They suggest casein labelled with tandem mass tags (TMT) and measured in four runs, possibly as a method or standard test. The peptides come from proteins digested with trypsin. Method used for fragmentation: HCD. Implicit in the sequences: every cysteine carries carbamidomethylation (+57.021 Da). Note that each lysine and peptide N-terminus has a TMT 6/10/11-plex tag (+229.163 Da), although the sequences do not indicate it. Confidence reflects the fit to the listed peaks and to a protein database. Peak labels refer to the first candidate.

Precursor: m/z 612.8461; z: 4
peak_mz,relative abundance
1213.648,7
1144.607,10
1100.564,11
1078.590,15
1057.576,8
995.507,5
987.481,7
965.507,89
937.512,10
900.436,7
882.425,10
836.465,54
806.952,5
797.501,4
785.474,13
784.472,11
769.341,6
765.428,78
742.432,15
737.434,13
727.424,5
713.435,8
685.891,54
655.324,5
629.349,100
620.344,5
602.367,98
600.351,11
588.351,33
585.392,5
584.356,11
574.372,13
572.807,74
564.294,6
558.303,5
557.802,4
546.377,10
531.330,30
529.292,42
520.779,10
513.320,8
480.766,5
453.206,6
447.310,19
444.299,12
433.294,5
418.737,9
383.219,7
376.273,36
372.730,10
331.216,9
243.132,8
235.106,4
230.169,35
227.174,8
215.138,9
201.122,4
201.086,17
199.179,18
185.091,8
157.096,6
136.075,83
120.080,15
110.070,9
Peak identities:
immonium Y 136.075
int(SP-CO) 157.096
int(SP) 185.091
int(LI-CO) 199.179
int(AE) 201.086
int(IS) 201.122
int(EL-CO) 215.138
int(LI) 227.174
whole tag 230.169
int(AY) 235.106
int(EL) 243.132
b1+ 331.216
y4++ 372.730
y1+ 376.273
b2+ 444.299
y6++ 480.766
b3-H2O+ 513.320
y7-NH3++ 520.779
y7++ 529.292
b3+ 531.330
y8-NH3++ 564.294
y8++ 572.807
a4+ 574.372
b4-H2O+ 584.356
y3+ 588.351
b4+ 602.367
y9-H2O++ 620.344
y9++ 629.349
y10++ 685.891
y4-NH3+ 727.424
a5+ 737.434
y11++ 742.432
b5+ 765.428
y12++ 806.952
b6+ 836.465
a7+ 937.512
b7+ 965.507
y7+ 1057.576
b8+ 1078.590
y8+ 1144.607
Putative IDs:
#1 TISAYAELIISPSERPDK [99%]
Formula: C104[13C]8H184N24[15N]2O34
Error: -5.1 ppm
Intensity explained: 84%
Bond coverage: 15 of 17
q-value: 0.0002
Neutral mass: 2447.355 Da
Probably mixed in: AEIGIAMGSGTAVAK/3 at m/z 612.02, with y2+ 447.310, y3+ 546.377, b4+ 600.351, b5+ 713.435, b6+ 784.472